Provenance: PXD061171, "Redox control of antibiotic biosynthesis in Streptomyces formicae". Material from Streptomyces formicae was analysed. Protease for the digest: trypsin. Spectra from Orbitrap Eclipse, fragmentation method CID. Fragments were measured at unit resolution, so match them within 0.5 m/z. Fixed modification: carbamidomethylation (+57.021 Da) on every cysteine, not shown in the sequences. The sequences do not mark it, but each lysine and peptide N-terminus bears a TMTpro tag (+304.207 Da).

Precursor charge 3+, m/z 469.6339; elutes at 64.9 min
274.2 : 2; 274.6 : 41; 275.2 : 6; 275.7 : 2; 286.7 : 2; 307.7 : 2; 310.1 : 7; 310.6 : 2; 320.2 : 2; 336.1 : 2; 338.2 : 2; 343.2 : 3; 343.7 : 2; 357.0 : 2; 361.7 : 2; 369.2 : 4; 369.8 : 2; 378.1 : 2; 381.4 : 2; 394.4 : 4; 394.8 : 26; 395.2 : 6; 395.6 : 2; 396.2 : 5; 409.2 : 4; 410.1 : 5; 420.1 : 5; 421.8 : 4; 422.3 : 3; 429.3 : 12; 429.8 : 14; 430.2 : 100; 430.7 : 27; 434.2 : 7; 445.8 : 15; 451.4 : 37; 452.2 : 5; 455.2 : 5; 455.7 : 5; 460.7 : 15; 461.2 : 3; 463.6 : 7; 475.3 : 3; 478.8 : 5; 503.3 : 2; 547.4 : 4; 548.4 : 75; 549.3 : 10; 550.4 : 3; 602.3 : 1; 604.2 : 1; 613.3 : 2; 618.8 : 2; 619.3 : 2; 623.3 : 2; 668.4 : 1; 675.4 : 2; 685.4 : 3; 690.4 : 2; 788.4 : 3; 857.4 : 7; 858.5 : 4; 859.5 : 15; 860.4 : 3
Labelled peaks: y1 +K at 451.4 | y2 +P at 548.4 | y2^2 at 274.6 | b2 +EI at 547.4 | b3 +Q at 675.4 | b4 +L at 788.4 | b4^2 at 394.8 | b5 +A at 859.5 | b5^2 at 430.2 | y1 M+1 at 452.2 | y2 M+1 at 549.3
Proposed peptide: EIQLAPK
Probability: 0.99
Precursor error: +0.6 ppm | Explained intensity: 57% | Bonds covered: 5 of 6 | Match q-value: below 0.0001 | Protein: Transcriptional regulatory protein CutR (KY5_5991, A0A291QH18) | Species: Streptomyces formicae | Order taken from the database: E1-I2